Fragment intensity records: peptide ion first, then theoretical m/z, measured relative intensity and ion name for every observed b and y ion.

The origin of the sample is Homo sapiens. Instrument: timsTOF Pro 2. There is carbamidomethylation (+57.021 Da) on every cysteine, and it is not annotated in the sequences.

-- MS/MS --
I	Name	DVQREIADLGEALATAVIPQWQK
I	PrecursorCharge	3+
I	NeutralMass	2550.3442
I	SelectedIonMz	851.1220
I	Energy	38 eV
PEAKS
343.685,"439" = y5++
400.227,"478" = y6++
461.251,"276" = y3+
464.230,"414" = b8++
499.262,"390" = b4+
520.772,"535" = b9++
549.283,"333" = b10++
571.322,"287" = y10++
613.804,"429" = b11++
628.305,"287" = b5+
649.323,"804" = b12++
663.382,"322" = y12++
686.362,"800" = y5+
705.865,"563" = b13++
741.383,"999" = b14++
741.389,"280" = b6+
791.907,"369" = b15++
799.446,"312" = y6+
812.426,"290" = b7+
827.426,"32" = b16++
870.470,"287" = y16++
898.515,"772" = y7+
927.453,"425" = b8+
933.502,"496" = b18++
969.552,"198" = y8+
1040.537,"216" = b9+
1070.599,"220" = y9+
1097.559,"305" = b10+
1141.636,"251" = y10+
1226.601,"251" = b11+
1254.720,"361" = y11+
1297.638,"227" = b12+
1325.758,"220" = y12+
1410.722,"120" = b13+
1582.807,"32" = b15+

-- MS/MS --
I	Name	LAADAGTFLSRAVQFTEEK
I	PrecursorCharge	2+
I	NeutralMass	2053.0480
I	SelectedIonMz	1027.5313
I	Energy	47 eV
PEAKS
276.155,"558" = y2+
371.193,"539" = b4+
405.198,"611" = y3+
442.230,"383" = b5+
506.246,"999" = y4+
653.314,"577" = y5+
747.367,"330" = b8+
781.373,"291" = y6+
860.451,"145" = b9+
880.441,"310" = y7+
951.478,"291" = y8+
1103.584,"320" = b11+
1194.611,"223" = y10+
1273.690,"175" = b13+
1307.695,"441" = y11+
1401.749,"257" = b14+
1612.833,"150" = y14+

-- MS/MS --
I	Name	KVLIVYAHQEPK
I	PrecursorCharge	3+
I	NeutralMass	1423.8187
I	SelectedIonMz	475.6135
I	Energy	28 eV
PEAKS
341.255,"827" = b3+
454.339,"904" = b4+
591.338,"465" = b10++
599.335,"999" = y10++
638.326,"766" = y5+
709.363,"534" = y6+
872.426,"999" = y7+
971.495,"655" = y8+
1084.579,"474" = y9+

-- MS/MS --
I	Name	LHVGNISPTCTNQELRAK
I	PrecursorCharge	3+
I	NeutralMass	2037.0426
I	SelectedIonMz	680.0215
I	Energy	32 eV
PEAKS
350.219,"686" = b3+
521.283,"783" = b5+
616.378,"440" = y5+
702.849,"365" = y12++
721.399,"350" = b7+
744.436,"515" = y6+
844.923,"835" = y15++
858.479,"388" = y7+
894.457,"999" = y16++
1119.557,"634" = y9+

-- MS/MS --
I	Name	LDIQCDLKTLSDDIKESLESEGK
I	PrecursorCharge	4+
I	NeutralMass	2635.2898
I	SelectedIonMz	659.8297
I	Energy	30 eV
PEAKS
342.202,"798" = b3+
420.209,"422" = y4+
503.756,"668" = y9++
544.276,"765" = b9++
549.251,"370" = y5+
560.298,"999" = y10++
630.292,"642" = b5+
675.325,"409" = y12++
718.841,"661" = y13++
759.361,"765" = b13++
825.907,"856" = y15++
858.403,"298" = b7+
878.410,"402" = y8+
946.497,"681" = y17++
1006.505,"603" = y9+
1148.055,"616" = y20++

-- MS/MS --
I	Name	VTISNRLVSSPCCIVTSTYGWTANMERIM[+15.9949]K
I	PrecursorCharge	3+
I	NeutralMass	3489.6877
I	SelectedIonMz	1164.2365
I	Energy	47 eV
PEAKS
563.333,"728" = y4+
758.358,"999" = y12++
794.403,"796" = b14++
883.536,"660" = b8+
1057.600,"669" = b10+
1070.032,"923" = b19++
1109.544,"525" = y9+
1295.624,"347" = y10+
1474.714,"660" = b13+

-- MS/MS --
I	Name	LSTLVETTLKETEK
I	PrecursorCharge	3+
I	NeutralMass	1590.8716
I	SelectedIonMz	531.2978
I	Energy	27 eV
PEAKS
302.171,"194" = b3+
415.255,"246" = b4+
475.264,"592" = y8++
506.246,"255" = y4+
539.785,"416" = y9++
589.319,"796" = y10++
634.341,"310" = y5+
643.366,"307" = b6+
645.861,"380" = y11++
696.385,"999" = y12++
739.901,"650" = y13++
744.414,"234" = b7+
747.425,"592" = y6+
848.472,"310" = y7+
949.520,"134" = y8+
1078.563,"270" = y9+
1177.631,"182" = y10+

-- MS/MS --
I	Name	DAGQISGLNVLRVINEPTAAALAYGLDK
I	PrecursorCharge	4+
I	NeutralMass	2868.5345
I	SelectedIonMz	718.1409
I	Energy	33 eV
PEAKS
244.093,"649" = b3+
372.151,"551" = b4+
432.245,"999" = y4+
485.235,"863" = b5+
572.267,"623" = b6+
595.309,"519" = y5+
595.824,"869" = y12++
629.289,"260" = b7+
660.346,"460" = y13++
662.373,"376" = b13++
666.346,"746" = y6+
718.915,"519" = b14++
779.430,"422" = y7+
850.467,"558" = y8+
921.504,"350" = y9+
939.508,"590" = b18++
955.484,"357" = b10+
958.036,"448" = y18++
992.541,"539" = y10+
1190.642,"188" = y12+

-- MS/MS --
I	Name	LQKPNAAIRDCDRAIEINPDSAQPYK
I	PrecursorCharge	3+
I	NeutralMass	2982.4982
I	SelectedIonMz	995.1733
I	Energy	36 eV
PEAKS
407.229,"749" = y3+
801.418,"999" = y14++
836.499,"89" = b8+
905.436,"562" = y8+
1289.146,"196" = b23++
1337.672,"535" = b24++

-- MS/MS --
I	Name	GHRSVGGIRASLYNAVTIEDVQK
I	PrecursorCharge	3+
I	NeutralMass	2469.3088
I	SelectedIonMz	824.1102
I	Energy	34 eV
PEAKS
374.240,"762" = y3+
496.281,"93" = b10++
618.309,"834" = y5+
819.945,"741" = b16++
832.441,"958" = y7+
870.469,"731" = b17++
927.011,"834" = b18++
967.521,"608" = y18++
1002.547,"494" = y9+
1049.045,"433" = b20++
1098.580,"999" = b21++

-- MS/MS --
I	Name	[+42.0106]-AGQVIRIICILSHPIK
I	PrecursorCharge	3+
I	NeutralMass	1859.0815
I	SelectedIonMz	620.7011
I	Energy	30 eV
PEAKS
260.197,"62" = y2+
357.250,"488" = y3+
447.282,"704" = b8++
484.273,"919" = y8++
494.309,"460" = y4+
527.297,"659" = b9++
581.341,"250" = y5+
683.897,"624" = b12++
694.425,"335" = y6+
752.427,"539" = b13++
780.473,"443" = b7+
781.484,"375" = y13++
807.509,"999" = y7+
857.495,"482" = b15++
893.557,"511" = b8+
967.539,"278" = y8+
1053.587,"221" = b9+
1080.623,"216" = y9+
1193.708,"375" = y10+

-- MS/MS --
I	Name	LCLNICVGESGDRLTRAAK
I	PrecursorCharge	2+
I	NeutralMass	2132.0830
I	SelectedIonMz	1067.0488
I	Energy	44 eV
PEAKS
659.420,"843" = y6+
815.521,"999" = y7+
1059.496,"645" = b9+
1203.644,"94" = y11+
1318.577,"624" = b12+